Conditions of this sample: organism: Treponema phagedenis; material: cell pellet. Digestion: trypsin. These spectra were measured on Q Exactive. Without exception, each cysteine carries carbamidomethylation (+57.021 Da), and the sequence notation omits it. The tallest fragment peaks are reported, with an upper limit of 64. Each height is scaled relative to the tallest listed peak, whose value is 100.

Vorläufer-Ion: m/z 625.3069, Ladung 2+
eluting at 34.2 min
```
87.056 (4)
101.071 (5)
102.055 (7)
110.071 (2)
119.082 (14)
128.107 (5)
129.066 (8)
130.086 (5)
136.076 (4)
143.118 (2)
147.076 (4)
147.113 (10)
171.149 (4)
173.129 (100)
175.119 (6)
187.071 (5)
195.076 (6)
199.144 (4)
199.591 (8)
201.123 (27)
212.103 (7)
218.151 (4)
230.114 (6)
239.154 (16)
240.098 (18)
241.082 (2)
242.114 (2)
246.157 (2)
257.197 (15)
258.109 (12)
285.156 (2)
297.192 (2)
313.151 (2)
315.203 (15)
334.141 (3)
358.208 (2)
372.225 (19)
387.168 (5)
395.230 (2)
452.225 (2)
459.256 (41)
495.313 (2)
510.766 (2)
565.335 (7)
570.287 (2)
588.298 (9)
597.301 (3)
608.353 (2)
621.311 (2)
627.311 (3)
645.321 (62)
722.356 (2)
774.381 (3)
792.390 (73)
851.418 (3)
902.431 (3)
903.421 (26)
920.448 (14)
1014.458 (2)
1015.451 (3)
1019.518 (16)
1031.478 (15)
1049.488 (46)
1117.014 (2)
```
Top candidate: SIEQFGESGPAK [99%]
Modifications: none
Molecular formula: C54H84N14O20
Calculated monoisotopic mass: 1248.5986 Da
Mass error: +0.5 ppm
Matched intensity: 76%
Backbone bonds with an ion: 10 of 11
Source protein: Transketolase (tkt, A0A0B7GWP7)
Observed mass: 1248.599 Da
Specificity: one end was not made by the enzyme
Stretches of unproven order: S1-I2
Peak labels: imm. Q at 101.071, imm. E at 102.055, y1-NH3 at 130.086, y1 at 147.113, a2 at 173.129, GE internal at 187.071, b2 at 201.123, y2 at 218.151, EQ-CO internal at 230.114, EQ-H2O internal at 240.098, SGP internal at 242.114, EQ internal at 258.109, y3-H2O at 297.192, SGPA internal at 313.151, y3 at 315.203, FGE internal at 334.141, y4 at 372.225, y5 at 459.256, y6-H2O at 570.287, y6 at 588.298, y7-H2O at 627.311, y7 at 645.321, y8-H2O at 774.381, y8 at 792.390, y9-H2O at 902.431, y9-NH3 at 903.421, y9 at 920.448, b10-H2O at 1014.458, y10-H2O at 1031.478, y10 at 1049.488